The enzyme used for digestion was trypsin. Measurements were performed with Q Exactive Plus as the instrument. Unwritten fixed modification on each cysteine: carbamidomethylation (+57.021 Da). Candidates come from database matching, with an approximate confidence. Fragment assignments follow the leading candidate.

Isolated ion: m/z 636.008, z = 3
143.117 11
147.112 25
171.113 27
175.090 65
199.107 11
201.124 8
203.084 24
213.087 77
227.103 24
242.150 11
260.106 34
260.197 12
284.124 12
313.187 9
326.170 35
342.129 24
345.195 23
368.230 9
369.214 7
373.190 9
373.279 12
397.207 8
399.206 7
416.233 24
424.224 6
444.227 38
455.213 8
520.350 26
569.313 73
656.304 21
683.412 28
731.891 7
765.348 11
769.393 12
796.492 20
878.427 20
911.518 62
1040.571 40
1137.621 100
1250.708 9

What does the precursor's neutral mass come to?
Neutral mass: 1905.002 Da; formula: (m/z − 1.00728) × 3.

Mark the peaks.
143.117	int(GL-28)
147.112	y1
171.113	int(GL)
175.090	a2
199.107	int(PE-28)
203.084	b2
213.087	int(PD)
227.103	int(PE)
242.150	int(GLA)
260.106	b3
260.197	y2
284.124	int(APD)
326.170	int(PDL)
342.129	int(PED)
345.195	a4
373.190	b4
373.279	y3
397.207	int(LAPD)
416.233	a5
424.224	int(LYF)
444.227	b5
455.213	int(DLPE)
520.350	y4
569.313	y9^2
656.304	b7
683.412	y5
731.891	y12^2
765.348	int(PEDLYF)
769.393	b8
796.492	y6
911.518	y7
1040.571	y8
1137.621	y9
1250.708	y10

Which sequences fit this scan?
  AMGLAPDLPEDLYFLIK, probability 99%

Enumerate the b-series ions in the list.
b2, b3, b4, b5, b7 and b8.

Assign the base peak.
Ion: y9. m/z: 1137.621. Corresponds to the last 9 residues (PEDLYFLIK), charge 1+.